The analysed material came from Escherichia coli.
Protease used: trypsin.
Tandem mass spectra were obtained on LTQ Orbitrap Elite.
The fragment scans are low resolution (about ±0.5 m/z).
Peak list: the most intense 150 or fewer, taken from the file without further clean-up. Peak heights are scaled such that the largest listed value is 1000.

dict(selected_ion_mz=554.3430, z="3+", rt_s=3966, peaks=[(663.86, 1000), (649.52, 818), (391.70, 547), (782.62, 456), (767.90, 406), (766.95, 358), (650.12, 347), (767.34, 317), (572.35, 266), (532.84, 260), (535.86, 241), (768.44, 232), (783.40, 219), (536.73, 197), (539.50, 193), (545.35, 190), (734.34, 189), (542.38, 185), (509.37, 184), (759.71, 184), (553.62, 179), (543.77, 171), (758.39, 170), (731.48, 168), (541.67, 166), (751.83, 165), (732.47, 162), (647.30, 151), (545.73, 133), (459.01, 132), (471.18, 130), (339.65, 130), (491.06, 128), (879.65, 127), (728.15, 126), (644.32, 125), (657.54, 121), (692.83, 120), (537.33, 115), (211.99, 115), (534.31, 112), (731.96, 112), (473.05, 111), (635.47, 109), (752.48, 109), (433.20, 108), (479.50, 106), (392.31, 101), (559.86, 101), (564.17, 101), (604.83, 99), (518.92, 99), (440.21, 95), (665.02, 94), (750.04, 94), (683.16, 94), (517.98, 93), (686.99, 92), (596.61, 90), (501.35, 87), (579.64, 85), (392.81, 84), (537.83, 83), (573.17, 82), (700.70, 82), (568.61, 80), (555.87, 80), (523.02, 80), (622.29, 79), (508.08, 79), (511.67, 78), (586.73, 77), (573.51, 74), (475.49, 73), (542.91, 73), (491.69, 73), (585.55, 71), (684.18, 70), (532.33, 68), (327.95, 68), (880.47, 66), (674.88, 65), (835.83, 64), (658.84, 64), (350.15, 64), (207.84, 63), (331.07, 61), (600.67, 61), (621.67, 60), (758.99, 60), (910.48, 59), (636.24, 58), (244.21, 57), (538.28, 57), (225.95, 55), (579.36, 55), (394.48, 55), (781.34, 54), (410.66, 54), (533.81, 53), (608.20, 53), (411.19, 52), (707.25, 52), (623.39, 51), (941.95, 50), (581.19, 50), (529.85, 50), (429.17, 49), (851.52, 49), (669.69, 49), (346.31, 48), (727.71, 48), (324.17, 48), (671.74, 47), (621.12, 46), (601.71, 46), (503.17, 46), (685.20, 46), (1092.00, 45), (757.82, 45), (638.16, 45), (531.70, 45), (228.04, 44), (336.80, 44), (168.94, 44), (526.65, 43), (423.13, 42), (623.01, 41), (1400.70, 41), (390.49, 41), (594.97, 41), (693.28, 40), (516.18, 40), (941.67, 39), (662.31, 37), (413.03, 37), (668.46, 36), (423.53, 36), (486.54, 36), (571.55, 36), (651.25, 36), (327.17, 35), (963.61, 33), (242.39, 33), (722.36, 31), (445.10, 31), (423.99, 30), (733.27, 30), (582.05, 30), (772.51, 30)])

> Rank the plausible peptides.
KAFAYGLKPIVVINK, 99%

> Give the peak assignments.
391.70: y7++, 440.21: b8++, 545.35: b10++, 572.35: y5, 573.17: y5 isotope, 581.19: b5, 635.47: b12-H2O++, 644.32: b12++, 731.48: y13++, 766.95: y14++, 782.62: y7, 879.65: b8, 880.47: b8 isotope, 910.48: y8

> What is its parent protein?
Large ribosomal subunit assembly factor BipA (bipA, P0A3B3), residues 115 to 129.